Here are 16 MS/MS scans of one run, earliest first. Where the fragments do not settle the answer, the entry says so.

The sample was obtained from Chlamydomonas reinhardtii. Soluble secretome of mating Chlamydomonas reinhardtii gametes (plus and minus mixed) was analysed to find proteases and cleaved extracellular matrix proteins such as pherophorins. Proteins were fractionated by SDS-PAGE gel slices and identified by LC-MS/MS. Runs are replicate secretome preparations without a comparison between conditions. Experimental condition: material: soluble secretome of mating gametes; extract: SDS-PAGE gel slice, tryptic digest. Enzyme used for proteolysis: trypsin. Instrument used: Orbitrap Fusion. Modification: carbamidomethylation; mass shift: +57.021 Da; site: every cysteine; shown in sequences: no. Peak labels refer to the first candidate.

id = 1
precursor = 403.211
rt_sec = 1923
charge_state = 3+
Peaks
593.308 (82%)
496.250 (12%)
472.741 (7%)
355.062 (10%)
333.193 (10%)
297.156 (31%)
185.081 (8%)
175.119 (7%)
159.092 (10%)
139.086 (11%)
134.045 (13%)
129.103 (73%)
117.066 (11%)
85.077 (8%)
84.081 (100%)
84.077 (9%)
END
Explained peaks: 84.081 -> immonium K-NH3, 593.308 -> y(5), 297.156 -> y(5)++, 496.250 -> y(4), 333.193 -> y(3), 159.092 -> immonium W, 175.119 -> y(1), 472.741 -> b(8)-H2O++
Suggested sequence: KWDGKPYSAR - fairly confident, 90%

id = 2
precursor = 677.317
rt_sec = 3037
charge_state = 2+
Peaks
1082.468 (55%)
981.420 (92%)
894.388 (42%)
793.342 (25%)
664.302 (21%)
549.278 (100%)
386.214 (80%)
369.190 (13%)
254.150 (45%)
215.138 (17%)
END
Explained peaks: 549.278 -> y(5), 981.420 -> y(9), 386.214 -> y(4), 1082.468 -> y(10), 254.150 -> b(3)-H2O, 894.388 -> y(8), 793.342 -> y(7), 664.302 -> y(6), 215.138 -> internal-LT, 369.190 -> y(4)-NH3
Suggested sequence: ASLTSTEDYPGGR - confident, 99%

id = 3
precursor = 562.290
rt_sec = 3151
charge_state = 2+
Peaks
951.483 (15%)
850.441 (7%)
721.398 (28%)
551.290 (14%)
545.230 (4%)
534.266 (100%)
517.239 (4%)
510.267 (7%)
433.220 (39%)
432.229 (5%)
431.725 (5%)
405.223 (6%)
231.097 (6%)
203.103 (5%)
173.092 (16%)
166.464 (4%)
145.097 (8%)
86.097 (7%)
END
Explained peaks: 534.266 -> y(5)-NH3, 721.398 -> y(7), 173.092 -> b(2), 951.483 -> y(9), 551.290 -> y(5), 145.097 -> a(2), 850.441 -> y(8), 86.097 -> immonium L/I, 231.097 -> internal-TE, 203.103 -> internal-TE-CO
Suggested sequence: TATEGLYGGVR - fairly confident, 90%

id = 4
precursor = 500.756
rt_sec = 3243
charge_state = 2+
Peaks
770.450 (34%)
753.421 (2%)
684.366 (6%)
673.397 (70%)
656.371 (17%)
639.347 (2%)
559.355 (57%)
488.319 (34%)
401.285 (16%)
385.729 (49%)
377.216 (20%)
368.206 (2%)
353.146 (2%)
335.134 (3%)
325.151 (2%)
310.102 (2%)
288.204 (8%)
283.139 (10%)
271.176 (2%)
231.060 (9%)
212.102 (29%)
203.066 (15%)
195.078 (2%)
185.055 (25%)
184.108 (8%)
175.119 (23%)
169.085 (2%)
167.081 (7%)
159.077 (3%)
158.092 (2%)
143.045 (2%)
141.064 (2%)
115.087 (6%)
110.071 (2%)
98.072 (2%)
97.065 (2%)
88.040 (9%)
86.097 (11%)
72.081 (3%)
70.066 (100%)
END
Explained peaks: 70.066 -> immonium P, 673.397 -> y(6), 559.355 -> y(5), 385.729 -> y(7)++, 488.319 -> y(4), 770.450 -> y(7), 212.102 -> internal-PN, 175.119 -> y(1), 377.216 -> y(7)-NH3++, 656.371 -> y(6)-NH3, 401.285 -> y(3), 203.066 -> a(2), 86.097 -> immonium L/I, 283.139 -> internal-PNA, 88.040 -> a(1), 231.060 -> b(2), 288.204 -> y(2), 184.108 -> internal-PN-CO, 159.077 -> internal-AS, 158.092 -> y(1)-NH3, 271.176 -> y(2)-NH3, 753.421 -> y(7)-NH3, 141.064 -> internal-AS-H2O, 310.102 -> b(3)-H2O
Suggested sequence: DDPNASLLR - confident, 99%

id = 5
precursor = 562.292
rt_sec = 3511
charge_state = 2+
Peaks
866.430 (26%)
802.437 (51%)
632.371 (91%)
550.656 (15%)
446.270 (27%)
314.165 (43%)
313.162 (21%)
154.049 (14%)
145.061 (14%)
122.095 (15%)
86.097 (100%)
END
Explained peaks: 86.097 -> immonium L/I, 632.371 -> y(6), 802.437 -> y(8)-CH4SO, 446.270 -> y(4), 866.430 -> y(8), 145.061 -> b(2)
Suggested sequence: SGLSM(ox)SVLASR - fairly confident, 90%

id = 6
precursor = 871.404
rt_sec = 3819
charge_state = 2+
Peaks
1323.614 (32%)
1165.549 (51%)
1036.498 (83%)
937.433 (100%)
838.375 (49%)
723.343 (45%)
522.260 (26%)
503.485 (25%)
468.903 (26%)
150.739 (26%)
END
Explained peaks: 937.433 -> y(8), 1036.498 -> y(9), 1165.549 -> y(10), 838.375 -> y(7), 723.343 -> y(6), 1323.614 -> y(12), 522.260 -> y(4)
Suggested sequence: ISAM(ox)SAEVVDSNPYSR - fairly confident, 90%

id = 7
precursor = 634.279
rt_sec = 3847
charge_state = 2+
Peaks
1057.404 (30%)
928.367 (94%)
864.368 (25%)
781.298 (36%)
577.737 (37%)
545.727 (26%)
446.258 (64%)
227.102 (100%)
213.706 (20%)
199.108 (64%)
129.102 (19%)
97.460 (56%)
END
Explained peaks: 928.367 -> y(8), 577.737 -> y(10)++, 781.298 -> y(7), 1057.404 -> y(9), 864.368 -> y(8)-CH4SO, 129.102 -> y(1)-H2O
Suggested sequence: LPEFDADM(ox)DAK - fairly confident, 90%

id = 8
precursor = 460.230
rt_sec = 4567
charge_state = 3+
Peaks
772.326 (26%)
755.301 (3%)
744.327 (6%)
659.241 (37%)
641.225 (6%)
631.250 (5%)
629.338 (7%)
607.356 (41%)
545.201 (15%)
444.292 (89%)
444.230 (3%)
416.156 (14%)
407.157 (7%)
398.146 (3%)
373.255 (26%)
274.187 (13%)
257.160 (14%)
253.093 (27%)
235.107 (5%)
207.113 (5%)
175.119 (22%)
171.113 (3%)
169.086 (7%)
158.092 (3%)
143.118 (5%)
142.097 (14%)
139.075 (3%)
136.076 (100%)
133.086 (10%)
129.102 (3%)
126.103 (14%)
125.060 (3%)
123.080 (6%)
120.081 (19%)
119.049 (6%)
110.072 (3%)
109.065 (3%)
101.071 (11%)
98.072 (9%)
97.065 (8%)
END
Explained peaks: 136.076 -> immonium Y, 444.292 -> y(4), 607.356 -> y(5), 659.241 -> b(5), 253.093 -> b(2), 772.326 -> b(6), 373.255 -> y(3), 175.119 -> y(1), 545.201 -> b(4), 416.156 -> b(3), 257.160 -> y(2)-NH3, 274.187 -> y(2), 407.157 -> internal-YEN, 744.327 -> a(6), 641.225 -> b(5)-H2O, 143.118 -> internal-AV-CO, 235.107 -> internal-YA, 631.250 -> a(5), 207.113 -> internal-YA-CO, 158.092 -> y(1)-NH3, 755.301 -> b(6)-NH3, 110.072 -> immonium H, 171.113 -> internal-AV, 398.146 -> b(3)-H2O
Suggested sequence: DHYENLYAVVR - confident, 99%

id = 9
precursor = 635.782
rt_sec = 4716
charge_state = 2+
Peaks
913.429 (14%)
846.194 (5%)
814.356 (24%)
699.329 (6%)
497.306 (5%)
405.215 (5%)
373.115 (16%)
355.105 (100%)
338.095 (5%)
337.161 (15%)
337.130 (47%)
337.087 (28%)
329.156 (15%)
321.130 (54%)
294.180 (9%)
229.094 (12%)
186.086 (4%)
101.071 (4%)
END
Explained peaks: 814.356 -> y(6), 913.429 -> y(7), 294.180 -> y(2), 699.329 -> y(5), 405.215 -> y(3)-H2O, 101.071 -> immonium Q
Suggested sequence: GDGQVDFEEFK - fairly confident, 90%

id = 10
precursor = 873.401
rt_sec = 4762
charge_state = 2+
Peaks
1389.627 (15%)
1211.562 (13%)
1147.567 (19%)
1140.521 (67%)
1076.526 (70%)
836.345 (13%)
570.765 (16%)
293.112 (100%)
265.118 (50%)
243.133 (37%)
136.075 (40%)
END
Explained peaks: 293.112 -> b(2), 1076.526 -> y(10)-CH4SO, 1140.521 -> y(10), 265.118 -> a(2), 136.075 -> immonium Y, 243.133 -> internal-EL, 1147.567 -> y(11)-CH4SO, 570.765 -> y(10)++, 1211.562 -> y(11)
Suggested sequence: YELEAPAYM(ox)EEVTGK - tentative, 60%

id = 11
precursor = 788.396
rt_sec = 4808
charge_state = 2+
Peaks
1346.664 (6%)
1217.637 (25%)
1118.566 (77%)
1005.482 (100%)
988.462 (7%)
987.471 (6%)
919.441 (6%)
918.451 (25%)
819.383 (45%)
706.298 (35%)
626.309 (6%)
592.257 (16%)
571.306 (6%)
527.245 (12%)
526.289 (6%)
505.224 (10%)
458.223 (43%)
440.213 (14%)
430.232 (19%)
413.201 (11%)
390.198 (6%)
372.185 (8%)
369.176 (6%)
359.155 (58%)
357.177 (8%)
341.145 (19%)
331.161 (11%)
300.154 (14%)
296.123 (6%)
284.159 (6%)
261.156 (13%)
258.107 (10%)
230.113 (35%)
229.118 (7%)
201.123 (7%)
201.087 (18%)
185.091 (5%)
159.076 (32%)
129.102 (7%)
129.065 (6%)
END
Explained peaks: 1005.482 -> y(9), 1118.566 -> y(10), 359.155 -> b(4), 819.383 -> y(7), 458.223 -> b(5), 230.113 -> b(3), 706.298 -> y(6), 159.076 -> b(2), 918.451 -> y(8), 1217.637 -> y(11), 430.232 -> a(5), 341.145 -> b(4)-H2O, 201.087 -> internal-AE, 592.257 -> y(5), 300.154 -> internal-AEV, 440.213 -> b(5)-H2O, 261.156 -> y(2), 331.161 -> a(4), 505.224 -> y(4), 258.107 -> internal-GAE, 357.177 -> internal-GAEV, 372.185 -> y(3)-H2O, 201.123 -> internal-IS, 129.102 -> y(1)-H2O, 229.118 -> internal-EV, 988.462 -> y(9)-NH3, 1346.664 -> y(12), 390.198 -> y(3), 129.065 -> internal-GA, 571.306 -> b(6), 987.471 -> y(9)-H2O
Suggested sequence: TGAEVISVLNSDENK - confident, 99%

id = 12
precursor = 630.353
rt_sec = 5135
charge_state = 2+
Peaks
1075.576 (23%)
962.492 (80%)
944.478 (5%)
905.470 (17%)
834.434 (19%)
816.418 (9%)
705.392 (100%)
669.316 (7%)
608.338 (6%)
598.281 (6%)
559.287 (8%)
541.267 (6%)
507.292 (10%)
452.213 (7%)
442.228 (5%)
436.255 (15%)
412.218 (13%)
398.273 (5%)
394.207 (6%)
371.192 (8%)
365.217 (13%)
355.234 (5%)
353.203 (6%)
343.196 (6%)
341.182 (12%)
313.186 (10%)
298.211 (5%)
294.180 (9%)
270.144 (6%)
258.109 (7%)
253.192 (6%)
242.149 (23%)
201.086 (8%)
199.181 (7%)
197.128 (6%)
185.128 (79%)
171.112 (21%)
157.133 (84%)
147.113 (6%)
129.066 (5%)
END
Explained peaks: 705.392 -> y(7), 157.133 -> a(2), 962.492 -> y(10), 185.128 -> b(2), 1075.576 -> y(11), 242.149 -> internal-LGA, 171.112 -> internal-LG, 834.434 -> y(8), 905.470 -> y(9), 436.255 -> y(4), 365.217 -> y(3), 412.218 -> internal-PTAAA, 341.182 -> internal-PTAA, 507.292 -> y(5), 816.418 -> y(8)-H2O, 294.180 -> y(2), 559.287 -> internal-PTAAAF, 201.086 -> internal-AE, 371.192 -> internal-LGAE, 258.109 -> internal-GAE, 353.203 -> y(7)++, 270.144 -> internal-PTA, 608.338 -> y(6), 147.113 -> y(1), 298.211 -> b(3), 355.234 -> b(4), 129.066 -> internal-GA, 944.478 -> y(10)-H2O
Suggested sequence: ALLGAEPTAAAFK - confident, 99%

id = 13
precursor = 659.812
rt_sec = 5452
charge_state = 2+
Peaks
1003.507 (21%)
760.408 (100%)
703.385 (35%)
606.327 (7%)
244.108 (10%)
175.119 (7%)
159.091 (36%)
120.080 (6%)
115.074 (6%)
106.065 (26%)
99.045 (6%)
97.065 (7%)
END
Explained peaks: 760.408 -> y(7), 159.091 -> immonium W, 703.385 -> y(6), 1003.507 -> y(9), 244.108 -> internal-GW, 606.327 -> y(5), 175.119 -> y(1), 120.080 -> immonium F
Suggested sequence: EDAGWGPNAVFR - fairly confident, 90%

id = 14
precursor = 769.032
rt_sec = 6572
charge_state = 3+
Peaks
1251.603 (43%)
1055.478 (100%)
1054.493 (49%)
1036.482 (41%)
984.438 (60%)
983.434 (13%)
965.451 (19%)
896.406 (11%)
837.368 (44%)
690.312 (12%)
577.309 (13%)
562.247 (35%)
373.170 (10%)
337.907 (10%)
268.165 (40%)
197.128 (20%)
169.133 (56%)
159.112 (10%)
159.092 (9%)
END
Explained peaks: 1055.478 -> y(9), 984.438 -> y(8), 169.133 -> internal-PV-CO, 1054.493 -> b(11), 837.368 -> y(7), 1251.603 -> y(11), 1036.482 -> b(11)-H2O, 268.165 -> internal-APV, 562.247 -> y(5), 197.128 -> internal-PV, 965.451 -> b(10)-H2O, 577.309 -> b(6), 690.312 -> y(6), 373.170 -> y(3)-NH3
Suggested sequence: SPLAHAGDFSAPVAFFQGDQDK - fairly confident, 90%

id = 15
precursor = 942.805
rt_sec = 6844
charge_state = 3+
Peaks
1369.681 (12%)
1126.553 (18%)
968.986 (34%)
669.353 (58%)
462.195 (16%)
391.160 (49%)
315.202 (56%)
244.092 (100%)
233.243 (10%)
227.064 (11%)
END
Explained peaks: 244.092 -> b(2), 669.353 -> y(6), 315.202 -> y(3), 391.160 -> b(3), 968.986 -> y(18)++, 1126.553 -> y(21)++, 462.195 -> b(4), 1369.681 -> y(12), 227.064 -> b(2)-NH3
Suggested sequence: DQFALSLDPVTAQAYHDATLPQEPAK - fairly confident, 90%

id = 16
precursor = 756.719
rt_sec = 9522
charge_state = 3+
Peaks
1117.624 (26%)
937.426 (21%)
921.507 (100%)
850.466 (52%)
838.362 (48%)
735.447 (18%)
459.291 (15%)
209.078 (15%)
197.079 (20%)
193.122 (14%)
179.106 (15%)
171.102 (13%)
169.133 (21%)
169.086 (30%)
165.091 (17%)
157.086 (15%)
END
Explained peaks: 921.507 -> y(8), 850.466 -> y(7), 838.362 -> b(7), 1117.624 -> y(10), 937.426 -> b(8), 735.447 -> y(6), 459.291 -> y(4)
Suggested sequence: FGEFEVEVVDPVADYLAQLK - fairly confident, 90%